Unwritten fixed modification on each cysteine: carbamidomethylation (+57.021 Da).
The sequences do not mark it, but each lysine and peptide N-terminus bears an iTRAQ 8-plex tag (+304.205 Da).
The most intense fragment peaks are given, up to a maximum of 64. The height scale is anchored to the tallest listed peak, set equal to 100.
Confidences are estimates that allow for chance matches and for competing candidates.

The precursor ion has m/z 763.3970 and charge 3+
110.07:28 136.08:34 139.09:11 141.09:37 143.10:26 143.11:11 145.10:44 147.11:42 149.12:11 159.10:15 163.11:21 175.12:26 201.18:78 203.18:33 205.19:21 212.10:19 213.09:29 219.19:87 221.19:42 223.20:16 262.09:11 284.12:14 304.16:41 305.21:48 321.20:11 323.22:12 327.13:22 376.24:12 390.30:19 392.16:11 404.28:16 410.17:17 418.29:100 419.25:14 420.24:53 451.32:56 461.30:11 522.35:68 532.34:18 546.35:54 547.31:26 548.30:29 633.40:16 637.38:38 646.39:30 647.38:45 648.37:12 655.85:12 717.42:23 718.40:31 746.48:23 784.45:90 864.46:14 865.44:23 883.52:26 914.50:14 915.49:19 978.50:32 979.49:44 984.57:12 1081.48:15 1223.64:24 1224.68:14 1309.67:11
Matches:
* NQVAM[Oxidation]NPNN[Deamidated]TVFDAK: 45%
* NQVAM[Oxidation]NPN[Deamidated]NTVFDAK: 40%
* NQVAM[Oxidation]N[Deamidated]PNNTVFDAK: 10%
Neutral mass: 2287.169 Da
Explained peaks for the first candidate: 327.13 (internal PNN[Deamidated]); 419.25 (b1); 451.32 (y1); 522.35 (y2); 547.31 (b2); 637.38 (y3); 646.39 (b3); 655.85 (y9 2+); 717.42 (b4); 784.45 (y4); 864.46 (b5); 883.52 (y5); 914.50 (b6-CH4SO); 978.50 (b6); 984.57 (y6)

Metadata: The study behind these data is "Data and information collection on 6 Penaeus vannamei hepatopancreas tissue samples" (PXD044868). Origin (species): Penaeus vannamei. Sample details: material: hepatopancreas; treatment: white spot syndrome virus infection; time: 12 h post infection. The sample was digested using trypsin. Mass spectrometer used: Q Exactive HF.